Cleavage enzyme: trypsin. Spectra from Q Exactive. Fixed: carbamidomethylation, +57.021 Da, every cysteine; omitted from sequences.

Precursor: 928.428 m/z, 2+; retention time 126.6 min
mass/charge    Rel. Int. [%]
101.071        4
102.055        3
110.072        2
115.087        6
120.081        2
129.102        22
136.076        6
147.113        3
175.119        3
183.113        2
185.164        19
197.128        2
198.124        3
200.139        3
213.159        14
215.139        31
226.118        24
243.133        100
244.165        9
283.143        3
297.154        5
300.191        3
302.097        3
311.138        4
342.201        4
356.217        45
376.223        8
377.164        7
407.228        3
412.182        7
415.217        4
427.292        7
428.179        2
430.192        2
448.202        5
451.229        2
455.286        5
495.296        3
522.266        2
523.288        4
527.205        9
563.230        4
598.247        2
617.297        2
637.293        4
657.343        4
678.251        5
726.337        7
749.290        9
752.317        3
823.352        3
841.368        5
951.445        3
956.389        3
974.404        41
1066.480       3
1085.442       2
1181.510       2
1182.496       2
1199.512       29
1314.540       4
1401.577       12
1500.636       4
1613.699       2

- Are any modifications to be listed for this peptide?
  The answer is no.

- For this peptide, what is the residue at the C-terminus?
  D, that is, aspartate.

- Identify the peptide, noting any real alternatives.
  1. LELVSDPQPQADDAKDD - confident, 99%

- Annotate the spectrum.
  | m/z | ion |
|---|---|
| 101.071 | Imm-Q |
| 102.055 | Imm-E |
| 185.164 | int(LV-CO) |
| 198.124 | int(PQ-CO) |
| 200.139 | int(AK) |
| 213.159 | int(LV) |
| 215.139 | a2 |
| 226.118 | int(PQ) |
| 243.133 | b2 |
| 297.154 | int(PQA) |
| 300.191 | int(LVS) |
| 302.097 | int(ADD) |
| 342.201 | int(ELV) |
| 356.217 | b3 |
| 377.164 | y3 |
| 412.182 | int(PQAD) |
| 415.217 | int(LVSD) |
| 427.292 | a4 |
| 428.179 | int(SDPQ) |
| 430.192 | y4-H2O |
| 448.202 | y4 |
| 451.229 | int(PQPQ) |
| 455.286 | b4 |
| 522.266 | int(PQPQA) |
| 527.205 | int(PQADD) |
| 563.230 | y5 |
| 598.247 | int(PQADDA) |
| 637.293 | int(PQPQAD) |
| 657.343 | b6 |
| 678.251 | y6 |
| 749.290 | y7 |
| 956.389 | y9-H2O |
| 974.404 | y9 |
| 1085.442 | y10-NH3 |
| 1181.510 | y11-H2O |
| 1182.496 | y11-NH3 |
| 1199.512 | y11 |
| 1314.540 | y12 |
| 1401.577 | y13 |
| 1500.636 | y14 |

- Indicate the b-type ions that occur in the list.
  b2, b3, b4 and b6.

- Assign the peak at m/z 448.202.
  You are looking at y4 at m/z 448.202, which corresponds to the last 4 residues (AKDD), charge 1+.

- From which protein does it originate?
  Response regulator receiver domain protein (L490_4871, A0ABR4RFV5), residues 228 to 244.

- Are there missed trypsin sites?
  Yes; the enzyme missed 1, after K15.